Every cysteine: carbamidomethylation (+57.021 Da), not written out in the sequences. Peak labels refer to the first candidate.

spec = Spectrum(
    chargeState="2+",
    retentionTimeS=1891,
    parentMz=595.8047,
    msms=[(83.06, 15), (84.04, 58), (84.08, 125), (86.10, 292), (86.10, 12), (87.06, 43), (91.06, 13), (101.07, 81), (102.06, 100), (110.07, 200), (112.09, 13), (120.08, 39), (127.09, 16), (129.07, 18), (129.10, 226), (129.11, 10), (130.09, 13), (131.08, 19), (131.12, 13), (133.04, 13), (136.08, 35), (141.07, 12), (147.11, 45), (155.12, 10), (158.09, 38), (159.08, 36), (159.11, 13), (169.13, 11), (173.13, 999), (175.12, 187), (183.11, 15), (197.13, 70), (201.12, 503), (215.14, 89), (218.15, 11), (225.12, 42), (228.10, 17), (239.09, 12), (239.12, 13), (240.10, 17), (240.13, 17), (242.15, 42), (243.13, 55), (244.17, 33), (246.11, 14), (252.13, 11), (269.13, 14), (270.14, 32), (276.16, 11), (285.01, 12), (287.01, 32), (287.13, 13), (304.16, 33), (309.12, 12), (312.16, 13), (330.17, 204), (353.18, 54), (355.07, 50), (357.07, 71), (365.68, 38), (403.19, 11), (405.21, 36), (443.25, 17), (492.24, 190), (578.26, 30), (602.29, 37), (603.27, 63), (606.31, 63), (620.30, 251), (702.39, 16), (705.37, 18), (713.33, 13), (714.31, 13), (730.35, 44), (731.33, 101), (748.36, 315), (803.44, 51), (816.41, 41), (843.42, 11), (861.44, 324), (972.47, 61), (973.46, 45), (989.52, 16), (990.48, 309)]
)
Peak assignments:
* 175.12 = y1
* 304.16 = y2
* 405.21 = y3
* 492.24 = y4
* 620.30 = y5
* 748.36 = y6
* 861.44 = y7
* 990.48 = y8
* 201.12 = b2
* 330.17 = b3
* 443.25 = b4
* 158.09 = y1-17
* 287.13 = y2-17
* 602.29 = y5-18
* 603.27 = y5-17
* 730.35 = y6-18
* 731.33 = y6-17
* 365.68 = y6-18(2+)
* 972.47 = y8-18
* 973.46 = y8-17
* 183.11 = b2-18
* 312.16 = b3-18
* 173.13 = a2
* 215.14 = int(LE-28)
* 225.12 = int(LE-18)
* 242.15 = int(LQ)
* 243.13 = int(LE)
* 84.04 = imm E-18
* 86.10 = imm L/I
* 101.07 = imm Q
* 102.06 = imm E
* 112.09 = imm R-17
* 129.11 = imm R
Best hit: SLELQQSTER (prob. 99%)
PTMs: none | Mass error: +0.8 ppm | Cleavages seen: 8 of 9 | Organism: Dreissena polymorpha | Observed mass: 1189.595 Da | Residues the ladder does not order: S1-L2

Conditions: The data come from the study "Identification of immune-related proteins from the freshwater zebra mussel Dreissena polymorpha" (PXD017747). Derived from Dreissena polymorpha. Proteins were digested with trypsin. The measurements were made on Q Exactive HF.